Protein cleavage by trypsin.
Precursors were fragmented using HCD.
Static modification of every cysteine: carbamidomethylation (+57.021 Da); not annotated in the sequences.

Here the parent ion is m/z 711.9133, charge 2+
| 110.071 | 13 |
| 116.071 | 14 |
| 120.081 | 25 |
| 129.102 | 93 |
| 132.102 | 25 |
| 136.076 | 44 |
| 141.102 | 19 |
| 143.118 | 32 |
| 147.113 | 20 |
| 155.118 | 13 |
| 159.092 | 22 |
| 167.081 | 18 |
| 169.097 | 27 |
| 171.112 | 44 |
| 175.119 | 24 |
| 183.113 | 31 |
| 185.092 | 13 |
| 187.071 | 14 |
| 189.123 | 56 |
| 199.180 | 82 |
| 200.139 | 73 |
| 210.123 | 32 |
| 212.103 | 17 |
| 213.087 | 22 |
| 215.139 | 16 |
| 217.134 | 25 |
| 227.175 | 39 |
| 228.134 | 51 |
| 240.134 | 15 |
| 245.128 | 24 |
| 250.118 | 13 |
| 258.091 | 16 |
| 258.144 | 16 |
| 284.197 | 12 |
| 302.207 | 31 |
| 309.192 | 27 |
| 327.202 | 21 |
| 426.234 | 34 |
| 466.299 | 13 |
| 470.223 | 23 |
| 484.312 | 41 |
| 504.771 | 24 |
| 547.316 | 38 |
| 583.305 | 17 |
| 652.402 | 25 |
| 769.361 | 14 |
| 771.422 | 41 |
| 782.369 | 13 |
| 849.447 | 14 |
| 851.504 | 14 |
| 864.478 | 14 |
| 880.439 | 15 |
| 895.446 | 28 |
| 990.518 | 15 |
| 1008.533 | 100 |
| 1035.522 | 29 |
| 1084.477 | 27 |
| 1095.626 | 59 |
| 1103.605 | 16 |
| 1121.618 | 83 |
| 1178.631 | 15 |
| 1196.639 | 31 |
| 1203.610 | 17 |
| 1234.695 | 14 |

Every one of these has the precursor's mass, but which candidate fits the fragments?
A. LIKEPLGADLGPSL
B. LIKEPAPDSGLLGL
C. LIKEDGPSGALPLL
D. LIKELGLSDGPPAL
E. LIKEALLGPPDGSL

B

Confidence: 99%
Annotation: y1 = 132.102; y2-H2O = 171.112; y2 = 189.123; a2 = 199.180; b2 = 227.175; internal SGL-H2O = 240.134; internal SGL = 258.144; y3-H2O = 284.197; y3 = 302.207; internal KEPA = 426.234; b4-H2O = 466.299; internal PDSGL = 470.223; b4 = 484.312; b10^2 = 504.771; internal PDSGLL = 583.305; b6 = 652.402; y8 = 771.422; b8 = 864.478; b10-H2O = 990.518; b10 = 1008.533; b11-H2O = 1103.605; b11 = 1121.618; y12-H2O = 1178.631; y12 = 1196.639; b12 = 1234.695